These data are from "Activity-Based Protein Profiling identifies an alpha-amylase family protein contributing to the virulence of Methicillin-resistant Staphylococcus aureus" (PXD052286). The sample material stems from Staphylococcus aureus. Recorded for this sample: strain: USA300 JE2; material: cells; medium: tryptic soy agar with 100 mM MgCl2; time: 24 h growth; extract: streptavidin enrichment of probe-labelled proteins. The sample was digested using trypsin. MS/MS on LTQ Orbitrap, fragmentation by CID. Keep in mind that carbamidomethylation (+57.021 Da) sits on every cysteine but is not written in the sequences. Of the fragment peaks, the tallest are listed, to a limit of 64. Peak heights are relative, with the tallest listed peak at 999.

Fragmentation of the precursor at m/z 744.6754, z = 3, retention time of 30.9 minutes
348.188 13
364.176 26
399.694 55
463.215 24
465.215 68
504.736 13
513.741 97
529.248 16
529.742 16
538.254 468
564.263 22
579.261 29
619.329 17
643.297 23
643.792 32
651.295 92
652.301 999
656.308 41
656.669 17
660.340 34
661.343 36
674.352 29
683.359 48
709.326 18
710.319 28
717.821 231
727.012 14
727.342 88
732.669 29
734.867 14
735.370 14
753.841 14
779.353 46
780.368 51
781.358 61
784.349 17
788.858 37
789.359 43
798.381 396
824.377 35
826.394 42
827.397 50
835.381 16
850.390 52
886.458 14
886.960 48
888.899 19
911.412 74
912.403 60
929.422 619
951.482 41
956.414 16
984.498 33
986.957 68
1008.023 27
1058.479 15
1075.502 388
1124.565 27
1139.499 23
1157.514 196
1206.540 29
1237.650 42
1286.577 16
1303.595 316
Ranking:
* QMPVEAAAMPMPQAQSTDSNK [0.99]
Modified residues: none
Elemental formula: C91H150N26O33S3
Monoisotopic mass: 2231.0021 Da
Precursor error: +1.0 ppm
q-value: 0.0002
Source protein: Biotin carboxyl carrier protein of acetyl-CoA carboxylase (accB, A0A0H3JRK8)
Residues: 47-67
Organism: Staphylococcus aureus
Observed mass: 2231.004 Da
Specificity: one end was not made by the enzyme
Annotated peaks: {"652.301": "y12^2+", "929.422": "b9", "538.254": "y10^2+", "798.381": "b8", "1075.502": "y10", "1303.595": "y12", "717.821": "y13^2+", "1157.514": "b11", "651.295": "y6", "727.342": "b7", "911.412": "b9-18", "986.957": "y19^2+", "781.358": "b8-17", "912.403": "b9-17", "850.390": "y8", "780.368": "b8-18", "779.353": "y7", "789.359": "y15^2+ isotope", "656.308": "b6", "788.858": "y15^2+", "824.377": "y16^2+", "643.792": "y12-17^2+", "1206.540": "y11", "710.319": "b7-17", "463.215": "y4", "1139.499": "b11-18", "643.297": "y12-18^2+", "564.263": "y5", "888.899": "y17^2+", "529.248": "y10-18^2+", "529.742": "y10-17^2+", "1286.577": "y12-17", "1058.479": "y10-17", "348.188": "y3"}